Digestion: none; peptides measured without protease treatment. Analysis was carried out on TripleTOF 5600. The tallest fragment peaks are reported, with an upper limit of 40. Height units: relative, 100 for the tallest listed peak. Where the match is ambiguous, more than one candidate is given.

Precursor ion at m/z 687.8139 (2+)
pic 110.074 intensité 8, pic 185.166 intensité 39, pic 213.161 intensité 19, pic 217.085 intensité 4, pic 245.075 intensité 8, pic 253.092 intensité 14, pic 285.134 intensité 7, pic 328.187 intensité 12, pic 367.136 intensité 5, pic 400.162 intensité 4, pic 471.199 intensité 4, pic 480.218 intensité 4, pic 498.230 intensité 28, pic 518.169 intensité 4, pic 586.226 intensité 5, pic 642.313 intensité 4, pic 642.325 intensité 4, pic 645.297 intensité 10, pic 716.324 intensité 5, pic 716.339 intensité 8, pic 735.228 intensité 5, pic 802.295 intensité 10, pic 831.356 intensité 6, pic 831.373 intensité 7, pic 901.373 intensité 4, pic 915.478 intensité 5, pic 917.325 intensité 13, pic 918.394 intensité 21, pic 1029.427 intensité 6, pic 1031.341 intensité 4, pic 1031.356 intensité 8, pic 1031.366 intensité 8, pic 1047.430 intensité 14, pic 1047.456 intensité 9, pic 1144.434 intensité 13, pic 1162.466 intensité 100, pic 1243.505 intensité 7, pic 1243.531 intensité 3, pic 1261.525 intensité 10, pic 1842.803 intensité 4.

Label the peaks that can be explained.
{"498.23": "y4", "645.30": "y5 +F", "716.34": "y6 +A", "831.36": "y7 +D", "918.39": "y8 +S", "1047.43": "y9 +E", "1162.47": "y10 +D", "1261.53": "y11 +V", "213.16": "b2 +LV", "328.19": "b3 +D", "1243.53": "b11", "480.22": "y4-H2O", "901.37": "y8-NH3", "1029.43": "y9-H2O", "1144.43": "y10-H2O", "185.17": "a2", "245.08": "internal DE", "253.09": "internal HD", "285.13": "internal FH", "367.14": "internal HDN", "400.16": "internal FHD", "471.20": "internal DAFH", "110.07": "imm. H"}

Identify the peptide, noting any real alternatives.
LVDESDAFHDNL (firm, 99%)

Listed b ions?
b2, b3 and b11.

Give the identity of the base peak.
It is y10 at m/z 1162.466: the last 10 residues (DESDAFHDNL), charge 1+.

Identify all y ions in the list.
y4, y5, y6, y7, y8, y9, y10 and y11.